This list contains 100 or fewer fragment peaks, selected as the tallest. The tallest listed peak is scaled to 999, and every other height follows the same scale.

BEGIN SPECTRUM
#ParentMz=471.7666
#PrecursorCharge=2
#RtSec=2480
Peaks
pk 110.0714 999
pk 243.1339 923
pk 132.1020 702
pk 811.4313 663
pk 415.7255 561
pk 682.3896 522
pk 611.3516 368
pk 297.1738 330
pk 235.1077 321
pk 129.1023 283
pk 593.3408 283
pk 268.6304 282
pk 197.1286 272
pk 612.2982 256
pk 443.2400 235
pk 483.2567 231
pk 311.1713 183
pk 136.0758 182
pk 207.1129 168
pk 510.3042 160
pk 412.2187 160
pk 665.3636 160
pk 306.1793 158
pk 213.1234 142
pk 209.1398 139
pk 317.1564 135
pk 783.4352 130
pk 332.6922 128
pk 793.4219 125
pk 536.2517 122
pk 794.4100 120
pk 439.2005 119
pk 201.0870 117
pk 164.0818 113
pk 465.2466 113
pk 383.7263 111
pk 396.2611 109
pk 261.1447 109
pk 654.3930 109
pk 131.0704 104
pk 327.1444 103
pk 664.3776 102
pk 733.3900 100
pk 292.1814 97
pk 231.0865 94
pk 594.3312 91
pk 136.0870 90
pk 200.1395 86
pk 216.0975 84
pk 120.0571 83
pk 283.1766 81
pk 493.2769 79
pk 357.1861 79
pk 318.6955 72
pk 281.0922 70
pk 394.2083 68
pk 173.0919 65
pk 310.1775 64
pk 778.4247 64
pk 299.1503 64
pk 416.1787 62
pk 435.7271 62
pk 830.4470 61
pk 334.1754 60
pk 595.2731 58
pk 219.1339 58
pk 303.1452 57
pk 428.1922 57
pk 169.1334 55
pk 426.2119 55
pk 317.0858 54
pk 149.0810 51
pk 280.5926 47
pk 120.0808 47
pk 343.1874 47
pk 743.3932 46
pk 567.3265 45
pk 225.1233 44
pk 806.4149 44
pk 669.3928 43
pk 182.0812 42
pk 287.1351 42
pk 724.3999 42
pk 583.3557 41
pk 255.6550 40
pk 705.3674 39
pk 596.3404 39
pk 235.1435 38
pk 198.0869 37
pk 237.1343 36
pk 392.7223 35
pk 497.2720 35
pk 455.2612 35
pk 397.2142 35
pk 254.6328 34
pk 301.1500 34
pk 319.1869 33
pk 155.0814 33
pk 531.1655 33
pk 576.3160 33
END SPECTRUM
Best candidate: KAPVNTAEL (confidence 99%)
Theoretical neutral mass: 941.5182 Da; Bonds covered: 6 of 8; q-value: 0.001; Species: Homo sapiens; Stretches of unproven order: K1-A2, P3-V4
Matched peaks: y2-H2O = 243.1339, y1 = 132.1020, b8 = 811.4313, b7 = 682.3896, b6 = 611.3516, b6-H2O(2+) = 297.1738, b6-H2O = 593.3408, internal PVNTAE = 612.2982, internal PVNTA = 483.2567, internal PVN = 311.1713, b5 = 510.3042, internal PVNT = 412.2187, b7-NH3 = 665.3636, b6(2+) = 306.1793, a8 = 783.4352, b7-H2O(2+) = 332.6922, b8-H2O = 793.4219, b8-NH3 = 794.4100, b4 = 396.2611, y2 = 261.1447, a7 = 654.3930, b7-H2O = 664.3776, b6-NH3 = 594.3312, b2 = 200.1395, b5-NH3 = 493.2769, internal NTAE = 416.1787, y7 = 743.3932, internal NTA = 287.1351, a6 = 583.3557, b5(2+) = 255.6550, b8-H2O(2+) = 397.2142

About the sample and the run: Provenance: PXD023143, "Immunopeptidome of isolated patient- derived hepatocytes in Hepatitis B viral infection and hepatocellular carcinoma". Source species: Homo sapiens. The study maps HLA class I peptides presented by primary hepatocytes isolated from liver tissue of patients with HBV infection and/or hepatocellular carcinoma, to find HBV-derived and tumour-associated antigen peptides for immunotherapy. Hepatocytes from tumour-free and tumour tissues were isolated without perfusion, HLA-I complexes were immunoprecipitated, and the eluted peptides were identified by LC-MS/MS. Sample conditions: extract: HLA-I bound peptides (immunoprecipitation). The peptides were measured without protease digestion. Acquisition details: instrument Orbitrap Fusion Lumos, fragmentation HCD.